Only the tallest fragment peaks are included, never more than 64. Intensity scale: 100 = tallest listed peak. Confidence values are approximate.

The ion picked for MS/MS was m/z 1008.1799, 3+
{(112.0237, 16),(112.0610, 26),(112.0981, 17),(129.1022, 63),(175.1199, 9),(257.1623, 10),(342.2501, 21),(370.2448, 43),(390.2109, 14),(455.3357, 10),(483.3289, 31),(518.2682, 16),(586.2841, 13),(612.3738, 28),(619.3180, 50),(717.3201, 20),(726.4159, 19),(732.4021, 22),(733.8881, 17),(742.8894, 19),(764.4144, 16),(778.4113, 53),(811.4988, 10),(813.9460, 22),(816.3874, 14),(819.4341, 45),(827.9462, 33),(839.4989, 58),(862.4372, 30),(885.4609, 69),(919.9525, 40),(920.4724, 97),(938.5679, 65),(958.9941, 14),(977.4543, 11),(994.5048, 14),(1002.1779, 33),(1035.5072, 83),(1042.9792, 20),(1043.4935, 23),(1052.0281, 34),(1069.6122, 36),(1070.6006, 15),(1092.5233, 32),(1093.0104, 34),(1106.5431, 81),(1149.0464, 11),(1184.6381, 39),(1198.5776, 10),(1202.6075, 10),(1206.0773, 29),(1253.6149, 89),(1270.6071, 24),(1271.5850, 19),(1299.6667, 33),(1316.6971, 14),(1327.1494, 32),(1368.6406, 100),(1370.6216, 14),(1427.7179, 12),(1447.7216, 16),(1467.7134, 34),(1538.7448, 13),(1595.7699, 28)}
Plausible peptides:
- KGAILENIVMDDKGAVDFADTSITQNTR, secure
PTMs: none
Precursor mass error: +3.4 ppm
Intensity explained: 82%
Bonds covered: 25 of 27
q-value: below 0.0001
Measured neutral mass: 3021.518 Da
Order not fixed by the main ion series: G2-A3, N26-T27
Peak assignments: 175.1199 y1, 390.2109 y3, 518.2682 y4, 619.3180 y5, 732.4021 y6, 819.4341 y7, 920.4724 y8, 1035.5072 y9, 1106.5431 y10, 1253.6149 y11, 1368.6406 y12, 1467.7134 y13, 1538.7448 y14, 1595.7699 y15, 862.4372 y16²⁺, 919.9525 y17²⁺, 977.4543 y18²⁺, 1042.9792 y19²⁺, 1092.5233 y20²⁺, 1149.0464 y21²⁺, 1206.0773 y22²⁺, 1270.6071 y23²⁺, 1327.1494 y24²⁺, 1447.7216 y27²⁺, 257.1623 b3, 370.2448 b4, 483.3289 b5, 612.3738 b6, 726.4159 b7, 839.4989 b8, 938.5679 b9, 1069.6122 b10, 1184.6381 b11, 1299.6667 b12, 742.8894 b14²⁺, 778.4113 b15²⁺, 827.9462 b16²⁺, 885.4609 b17²⁺, 958.9941 b18²⁺, 994.5048 b19²⁺, 1052.0281 b20²⁺, 1202.6075 b23²⁺, 733.8881 b14-H2O²⁺, 342.2501 a4, 455.3357 a5, 1002.1779 p-H2O³⁺

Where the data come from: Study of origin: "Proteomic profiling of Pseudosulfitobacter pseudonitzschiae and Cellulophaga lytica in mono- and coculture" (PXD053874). Species in the dataset: Cellulophaga lytica and Pseudosulfitobacter pseudonitzschiae. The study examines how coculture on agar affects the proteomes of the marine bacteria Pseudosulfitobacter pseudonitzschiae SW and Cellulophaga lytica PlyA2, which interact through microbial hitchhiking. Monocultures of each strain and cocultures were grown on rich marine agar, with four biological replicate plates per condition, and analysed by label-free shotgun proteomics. The sample: material: cells from agar colonies; medium: RMAR agar (1.2% agar). The digestion used trypsin. Fragmentation by HCD; spectra measured on Orbitrap Exploris 480.